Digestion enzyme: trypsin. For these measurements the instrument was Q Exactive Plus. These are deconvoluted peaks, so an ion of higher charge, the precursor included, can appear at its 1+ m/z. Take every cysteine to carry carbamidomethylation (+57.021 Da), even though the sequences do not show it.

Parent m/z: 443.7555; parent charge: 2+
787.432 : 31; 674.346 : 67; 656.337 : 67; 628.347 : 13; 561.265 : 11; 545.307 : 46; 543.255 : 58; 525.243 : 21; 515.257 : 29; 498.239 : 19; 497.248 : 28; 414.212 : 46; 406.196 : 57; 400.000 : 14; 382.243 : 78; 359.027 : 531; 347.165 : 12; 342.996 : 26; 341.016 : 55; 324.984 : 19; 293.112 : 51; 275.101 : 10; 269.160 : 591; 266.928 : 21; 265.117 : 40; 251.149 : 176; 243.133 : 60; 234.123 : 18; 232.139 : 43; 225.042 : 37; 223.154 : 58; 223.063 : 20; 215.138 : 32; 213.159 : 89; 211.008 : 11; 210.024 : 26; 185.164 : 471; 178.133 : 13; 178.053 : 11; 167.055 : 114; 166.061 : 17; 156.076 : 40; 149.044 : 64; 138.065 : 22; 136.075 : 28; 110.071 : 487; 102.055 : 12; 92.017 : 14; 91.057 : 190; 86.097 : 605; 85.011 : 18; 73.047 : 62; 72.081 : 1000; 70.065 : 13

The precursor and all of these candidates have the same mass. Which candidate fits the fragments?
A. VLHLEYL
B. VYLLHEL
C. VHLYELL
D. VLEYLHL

Choose D, VLEYLHL.

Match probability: 98%
Explained peaks:
  72.081 imm. V
  86.097 imm. L/I
  102.055 imm. E
  110.071 imm. H
  136.075 imm. Y
  185.164 a2
  213.159 b2
  215.138 int. LE-CO
  243.133 int. LE
  251.149 y2-H2O
  265.117 int. EY-CO
  269.160 y2
  275.101 int. EY-H2O
  293.112 int. EY
  382.243 y3
  406.196 int. LEY
  414.212 int. YLH
  543.255 int. EYLH
  545.307 y4
  656.337 y5-H2O
  674.346 y5
  787.432 y6